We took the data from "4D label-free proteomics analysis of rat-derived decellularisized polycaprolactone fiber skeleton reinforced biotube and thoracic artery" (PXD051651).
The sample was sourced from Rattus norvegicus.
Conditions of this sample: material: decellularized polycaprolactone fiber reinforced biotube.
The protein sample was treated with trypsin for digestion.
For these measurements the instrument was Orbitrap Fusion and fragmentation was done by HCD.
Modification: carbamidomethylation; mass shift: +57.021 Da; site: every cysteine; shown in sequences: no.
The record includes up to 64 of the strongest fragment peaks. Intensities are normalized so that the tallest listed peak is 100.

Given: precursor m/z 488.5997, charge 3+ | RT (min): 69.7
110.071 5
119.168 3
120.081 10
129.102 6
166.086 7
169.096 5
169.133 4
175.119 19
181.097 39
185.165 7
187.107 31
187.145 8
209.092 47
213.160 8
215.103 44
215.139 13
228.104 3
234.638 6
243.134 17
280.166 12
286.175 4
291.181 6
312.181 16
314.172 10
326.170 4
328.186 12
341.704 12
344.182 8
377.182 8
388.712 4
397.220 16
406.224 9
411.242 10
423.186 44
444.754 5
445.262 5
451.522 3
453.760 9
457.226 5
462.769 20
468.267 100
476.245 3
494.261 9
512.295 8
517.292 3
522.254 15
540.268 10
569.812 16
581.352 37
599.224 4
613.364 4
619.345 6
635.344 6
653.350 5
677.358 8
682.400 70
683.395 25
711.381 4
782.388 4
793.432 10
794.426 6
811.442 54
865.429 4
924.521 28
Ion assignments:
110.071: immonium H
175.119: y1
185.165: int VL-CO
187.107: int VD-CO
187.145: int TL-CO
209.092: b2-H2O
213.160: int VL
215.103: int VD
215.139: int TL
234.638: y4^2+
243.134: int LE
291.181: y5^2+
312.181: y2
314.172: int VDV
326.170: b3
328.186: int DVL
341.704: y6^2+
344.182: int LET
397.220: y7-H2O^2+
406.224: y7^2+
411.242: y3
423.186: b4-H2O
453.760: y8-H2O^2+
457.226: int DVLE
462.769: y8^2+
468.267: y4
512.295: y9^2+
522.254: b5-H2O
540.268: b5
569.812: y10^2+
581.352: y5
619.345: y11^2+
635.344: b6-H2O
653.350: b6
682.400: y6
782.388: b7
793.432: y7-H2O
794.426: y7-NH3
811.442: y7
865.429: b8-H2O
924.521: y8
Match: EPVDVLETLGVHR
Estimated confidence: 99%
Modified residues: none; Molecular formula: C64H106N18O21; Calculated monoisotopic mass: 1462.7780 Da; Matched intensity: 81%; Taxon: Rattus norvegicus; Termini: one end was not made by the enzyme; Order taken from the database: E1-P2